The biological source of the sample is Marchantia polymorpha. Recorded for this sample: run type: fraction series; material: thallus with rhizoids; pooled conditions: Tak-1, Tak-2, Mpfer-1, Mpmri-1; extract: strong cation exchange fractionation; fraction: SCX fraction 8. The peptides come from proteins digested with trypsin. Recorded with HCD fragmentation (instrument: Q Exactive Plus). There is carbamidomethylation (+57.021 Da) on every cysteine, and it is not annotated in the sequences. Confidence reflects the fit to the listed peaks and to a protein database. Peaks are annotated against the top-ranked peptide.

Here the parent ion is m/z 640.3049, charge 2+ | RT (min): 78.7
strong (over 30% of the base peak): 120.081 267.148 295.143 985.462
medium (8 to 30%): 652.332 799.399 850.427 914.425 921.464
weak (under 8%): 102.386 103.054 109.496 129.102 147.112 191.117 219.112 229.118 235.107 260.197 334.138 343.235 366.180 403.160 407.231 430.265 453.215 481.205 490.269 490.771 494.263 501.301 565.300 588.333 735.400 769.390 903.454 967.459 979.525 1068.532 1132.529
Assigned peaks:
120.081 → imm. F
129.102 → y1-H2O
147.112 → y1
191.117 → FA-CO internal
219.112 → FA internal
235.107 → FS internal
260.197 → y2
267.148 → a2
295.143 → b2
334.138 → FAD internal
343.235 → y3-CH4SO
366.180 → b3
407.231 → y3
430.265 → y4-CH4SO
453.215 → a4
481.205 → b4
494.263 → y4
501.301 → y5-CH4SO
565.300 → y5
588.333 → y6-CH4SO
652.332 → y6
735.400 → y7-CH4SO
799.399 → y7
850.427 → y8-CH4SO
914.425 → y8
921.464 → y9-CH4SO
967.459 → y9-H2O
985.462 → y9
1068.532 → y10-CH4SO
1132.529 → y10
Proposed sequence: FFADFSASM[+15.9949]IK (very high, 99%)
PTMs: oxidation on M9
Theoretical neutral mass: 1278.5955 Da
Mass error: -0.2 ppm
Share of listed intensity explained: 96%
Bond coverage: 10 of 10
From protein: Peroxidase (AXG93_2956s1350, A0A176WD29)
Position in protein: 301-311
Taxon: Marchantia polymorpha
Order not shown by the fragments: none